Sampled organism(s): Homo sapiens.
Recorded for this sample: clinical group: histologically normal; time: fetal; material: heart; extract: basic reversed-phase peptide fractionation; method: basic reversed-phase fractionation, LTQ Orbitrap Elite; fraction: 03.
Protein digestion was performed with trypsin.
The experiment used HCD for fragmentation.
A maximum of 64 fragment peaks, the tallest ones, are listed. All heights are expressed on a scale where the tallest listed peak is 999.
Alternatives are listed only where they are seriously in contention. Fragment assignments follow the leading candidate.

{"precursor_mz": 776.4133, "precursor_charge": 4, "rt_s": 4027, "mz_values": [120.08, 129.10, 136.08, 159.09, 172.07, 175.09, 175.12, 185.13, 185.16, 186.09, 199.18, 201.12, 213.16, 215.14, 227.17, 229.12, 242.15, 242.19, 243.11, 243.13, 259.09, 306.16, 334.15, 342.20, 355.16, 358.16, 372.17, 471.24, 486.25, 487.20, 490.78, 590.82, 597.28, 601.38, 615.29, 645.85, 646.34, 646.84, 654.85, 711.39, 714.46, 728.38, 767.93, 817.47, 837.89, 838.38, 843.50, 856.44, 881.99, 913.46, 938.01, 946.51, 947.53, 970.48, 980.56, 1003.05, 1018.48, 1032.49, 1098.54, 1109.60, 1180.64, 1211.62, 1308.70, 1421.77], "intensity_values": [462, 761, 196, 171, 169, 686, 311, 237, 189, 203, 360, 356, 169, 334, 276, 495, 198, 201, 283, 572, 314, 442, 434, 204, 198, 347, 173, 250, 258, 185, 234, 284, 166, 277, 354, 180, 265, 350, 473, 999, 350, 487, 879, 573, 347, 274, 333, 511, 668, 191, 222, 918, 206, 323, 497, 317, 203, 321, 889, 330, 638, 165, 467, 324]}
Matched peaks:
y5: 601.38
y6: 714.46
y7: 843.50
y8: 980.56
y8²⁺: 490.78
y9: 1109.60
y10: 1180.64
y10²⁺: 590.82
y11: 1308.70
y11²⁺: 654.85
y12: 1421.77
y12²⁺: 711.39
y13²⁺: 767.93
y14²⁺: 817.47
y15²⁺: 881.99
y16²⁺: 946.51
y17²⁺: 1003.05
b2: 242.19
b4: 486.25
b5: 615.29
b6: 728.38
b7: 856.44
b8: 913.46
b9: 970.48
b10: 1098.54
b11: 1211.62
y1-H2O: 129.10
y11-H2O²⁺: 645.85
y11-NH3²⁺: 646.34
y16-NH3²⁺: 938.01
b5-H2O: 597.28
internal-LA: 185.13
internal-VI-CO: 185.16
internal-QG: 186.09
internal-IL-CO: 199.18
internal-EV-CO: 201.12
internal-VI: 213.16
internal-LE-CO: 215.14
internal-IL: 227.17
internal-EV: 229.12
internal-LQ: 242.15
internal-QGG: 243.11
internal-LE: 243.13
internal-EE: 259.09
internal-EVI: 342.20
internal-LED: 358.16
internal-LEE: 372.17
internal-LEEV: 471.24
internal-LEDQ[Deamidated]: 487.20
y11-NH3²⁺+i: 646.84
Assignment: KLEDQ[Deamidated]LQGGQLEEVILQAEHELNLARK [almost certain]
Modified residues: deamidation on Q5
Formula: C134H224N38O46
Theoretical neutral mass: 3101.6357 Da
Species: Homo sapiens
Neutral mass: 3101.624 Da